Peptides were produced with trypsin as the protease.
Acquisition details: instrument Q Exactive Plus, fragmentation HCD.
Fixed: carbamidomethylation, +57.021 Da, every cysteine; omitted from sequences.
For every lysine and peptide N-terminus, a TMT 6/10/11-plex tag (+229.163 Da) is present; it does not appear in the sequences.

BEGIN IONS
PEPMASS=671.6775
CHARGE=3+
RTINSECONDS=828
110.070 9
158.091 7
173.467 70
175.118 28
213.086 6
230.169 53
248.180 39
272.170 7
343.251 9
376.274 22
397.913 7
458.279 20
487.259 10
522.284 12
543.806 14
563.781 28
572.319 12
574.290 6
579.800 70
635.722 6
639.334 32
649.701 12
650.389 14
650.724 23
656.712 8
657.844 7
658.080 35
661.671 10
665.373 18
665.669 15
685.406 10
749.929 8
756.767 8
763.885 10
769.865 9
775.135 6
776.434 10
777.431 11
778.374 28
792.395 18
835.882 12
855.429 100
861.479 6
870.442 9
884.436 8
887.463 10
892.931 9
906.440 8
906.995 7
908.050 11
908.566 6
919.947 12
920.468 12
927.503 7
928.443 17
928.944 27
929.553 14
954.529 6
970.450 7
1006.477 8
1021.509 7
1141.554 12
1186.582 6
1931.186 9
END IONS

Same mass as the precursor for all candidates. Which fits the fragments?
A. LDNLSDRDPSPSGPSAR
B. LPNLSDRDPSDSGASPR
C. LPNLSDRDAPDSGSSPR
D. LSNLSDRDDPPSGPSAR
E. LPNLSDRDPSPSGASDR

Result: A, LDNLSDRDPSPSGPSAR.

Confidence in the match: confident, 99%
Annotated peaks:
158.091 → y1-NH3
175.118 → y1
213.086 → int DP
230.169 → tag ion
343.251 → b1
458.279 → b2
487.259 → y5
522.284 → b7^2+
563.781 → y11^2+
572.319 → b3
574.290 → y6
579.800 → b8^2+
665.669 → parent-H2O^3+
685.406 → b4
763.885 → b12^2+
769.865 → y15-NH3^2+
778.374 → y15^2+
792.395 → b13^2+
835.882 → y16^2+
855.429 → y9
870.442 → b6-NH3
884.436 → b15^2+
887.463 → b6
919.947 → b16^2+
970.450 → y10
1141.554 → b8-NH3